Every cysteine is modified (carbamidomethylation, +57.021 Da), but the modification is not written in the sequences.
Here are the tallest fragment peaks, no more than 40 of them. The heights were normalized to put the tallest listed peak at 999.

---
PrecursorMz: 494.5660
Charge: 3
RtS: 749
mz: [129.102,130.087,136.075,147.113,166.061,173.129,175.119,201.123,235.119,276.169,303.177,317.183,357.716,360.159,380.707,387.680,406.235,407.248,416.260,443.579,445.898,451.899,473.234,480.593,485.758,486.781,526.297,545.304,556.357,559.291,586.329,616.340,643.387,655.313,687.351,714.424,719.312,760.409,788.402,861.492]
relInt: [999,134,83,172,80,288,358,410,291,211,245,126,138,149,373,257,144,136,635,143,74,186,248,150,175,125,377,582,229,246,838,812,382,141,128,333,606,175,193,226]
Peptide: TM(+15.99)RAEGGM(+15.99)AEIQR
Probability correct: 99%
Modifications: oxidation on M2 and oxidation on M8
Cleavages seen: 6 of 12
Protein: Glutamine synthetase (A0A7M7T9S9)
Organism: Nasonia vitripennis
Neutral mass: 1480.676 Da
Stretches of unproven order: T1-G7
Interpreted peaks:
175.119 y(1)
303.177 y(2)
360.159 b(7)^2+
416.260 y(3)
473.234 prec-CH4SO^3+
545.304 y(4)
616.340 y(5)
655.313 b(7)-CH4SO
719.312 b(7)

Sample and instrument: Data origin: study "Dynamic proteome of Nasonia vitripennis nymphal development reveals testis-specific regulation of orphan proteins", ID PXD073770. The sample was prepared from Nasonia vitripennis. The peptides come from proteins digested with trypsin. The peptides were measured on Q Exactive HF.